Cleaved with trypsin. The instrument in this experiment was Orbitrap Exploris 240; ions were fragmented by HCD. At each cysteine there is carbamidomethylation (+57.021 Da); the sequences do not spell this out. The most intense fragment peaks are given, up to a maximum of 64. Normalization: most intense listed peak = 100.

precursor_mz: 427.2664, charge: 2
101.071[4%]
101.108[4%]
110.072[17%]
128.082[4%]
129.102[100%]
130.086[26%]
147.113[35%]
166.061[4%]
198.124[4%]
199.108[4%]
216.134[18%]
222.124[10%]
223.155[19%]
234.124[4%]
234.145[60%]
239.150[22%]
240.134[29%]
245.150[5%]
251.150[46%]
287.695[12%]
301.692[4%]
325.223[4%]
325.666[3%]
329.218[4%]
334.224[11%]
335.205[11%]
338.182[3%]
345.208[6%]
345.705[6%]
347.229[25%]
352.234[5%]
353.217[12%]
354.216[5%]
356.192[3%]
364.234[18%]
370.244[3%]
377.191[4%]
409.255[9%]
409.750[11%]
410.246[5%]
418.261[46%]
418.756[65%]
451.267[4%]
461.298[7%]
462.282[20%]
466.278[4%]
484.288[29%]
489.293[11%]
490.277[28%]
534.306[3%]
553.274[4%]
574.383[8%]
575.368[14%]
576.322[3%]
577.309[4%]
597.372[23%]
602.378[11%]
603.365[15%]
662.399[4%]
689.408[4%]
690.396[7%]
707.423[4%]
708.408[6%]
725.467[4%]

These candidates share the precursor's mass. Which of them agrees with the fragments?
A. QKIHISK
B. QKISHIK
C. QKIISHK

QKIHISK, candidate A.

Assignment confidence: near certain
Peak identities: 101.071 [a(1)], 101.108 [immonium K], 110.072 [immonium H], 129.102 [y(1)-18], 130.086 [y(1)-17], 147.113 [y(1)], 216.134 [y(2)-18], 223.155 [IH-28 internal], 234.145 [y(2)], 239.150 [b(2)-18], 240.134 [b(2)-17], 245.150 [b(4)-18^2], 251.150 [IH internal], 301.692 [b(5)-18^2], 329.218 [y(3)-18], 338.182 [HIS internal], 345.208 [b(6)-18^2], 347.229 [y(3)], 352.234 [b(3)-18], 353.217 [b(3)-17], 354.216 [b(6)^2], 364.234 [IHI internal], 370.244 [b(3)], 418.261 [p-18^2], 418.756 [p-17^2], 451.267 [IHIS internal], 466.278 [y(4)-18], 484.288 [y(4)], 489.293 [b(4)-18], 490.277 [b(4)-17], 597.372 [y(5)], 602.378 [b(5)-18], 603.365 [b(5)-17], 689.408 [b(6)-18], 690.396 [b(6)-17], 707.423 [b(6)], 725.467 [y(6)]